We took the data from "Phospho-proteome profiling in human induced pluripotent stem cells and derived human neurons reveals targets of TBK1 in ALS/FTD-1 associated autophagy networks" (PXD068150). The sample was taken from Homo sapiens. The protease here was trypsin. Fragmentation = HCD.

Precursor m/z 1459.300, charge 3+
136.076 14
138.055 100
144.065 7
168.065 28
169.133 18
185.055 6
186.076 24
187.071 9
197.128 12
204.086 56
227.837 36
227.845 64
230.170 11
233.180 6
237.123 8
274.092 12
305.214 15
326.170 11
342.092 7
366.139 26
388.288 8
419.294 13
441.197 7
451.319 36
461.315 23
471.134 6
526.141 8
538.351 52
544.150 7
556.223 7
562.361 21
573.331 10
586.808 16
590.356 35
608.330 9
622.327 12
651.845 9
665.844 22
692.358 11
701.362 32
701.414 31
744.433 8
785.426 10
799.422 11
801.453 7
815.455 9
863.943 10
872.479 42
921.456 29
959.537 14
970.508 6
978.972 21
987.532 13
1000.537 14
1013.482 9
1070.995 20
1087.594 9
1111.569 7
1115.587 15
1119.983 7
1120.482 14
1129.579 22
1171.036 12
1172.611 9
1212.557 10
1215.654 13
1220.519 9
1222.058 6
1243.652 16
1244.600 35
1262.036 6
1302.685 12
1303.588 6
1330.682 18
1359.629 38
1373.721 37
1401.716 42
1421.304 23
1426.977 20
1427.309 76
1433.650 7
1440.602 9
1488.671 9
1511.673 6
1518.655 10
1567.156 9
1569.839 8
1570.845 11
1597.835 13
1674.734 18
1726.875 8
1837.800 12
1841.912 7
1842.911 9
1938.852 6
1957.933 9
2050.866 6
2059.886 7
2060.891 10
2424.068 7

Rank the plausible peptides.
(+304.21)-REPGGWGAGASAPVEDDS(+79.97)DAETYGEENDEQGNYSK(+304.21) [confident, 99%]

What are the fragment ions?
538.351 -> y2, 1401.716 -> b12, 872.479 -> y5, 1373.721 -> a12, 451.319 -> y1, 590.356 -> b2, 1244.600 -> y8, 701.362 -> b12 2+, 701.414 -> y3, 921.456 -> b16 2+, 461.315 -> b1, 665.844 -> b11 2+, 1129.579 -> y7, 562.361 -> a2, 978.972 -> b17 2+, 1070.995 -> b19-H3PO4 2+, 1330.682 -> b11, 169.133 -> int(PV-CO), 586.808 -> b9 2+, 1243.652 -> b10, 1115.587 -> b8, 305.214 -> intact tag, 1120.482 -> b19 2+ isotope, 1000.537 -> y6, 136.076 -> immonium Y, 959.537 -> a6, 987.532 -> b6, 1215.654 -> a10, 1597.835 -> b14, 622.327 -> b10 2+, 1171.036 -> b21-H3PO4 2+, 197.128 -> int(PV), 1302.685 -> a11, 326.170 -> int(PVE), 1570.845 -> a14 isotope, 692.358 -> b12-H2O 2+, 799.422 -> b14 2+, 863.943 -> b15 2+, 573.331 -> b2-NH3, 815.455 -> y4, 1842.911 -> b16 isotope, 1013.482 -> b18-H3PO4 2+, 1172.611 -> b9, 1087.594 -> a8, 187.071 -> int(DA), 744.433 -> b4, 1726.875 -> b15, 1569.839 -> a14, 441.197 -> int(PVED), 1119.983 -> b19 2+, 556.223 -> int(PVEDD), 801.453 -> b5, 1111.569 -> y7-H2O, 1841.912 -> b16, 970.508 -> b6-NH3, 1262.036 -> b22-NH3 2+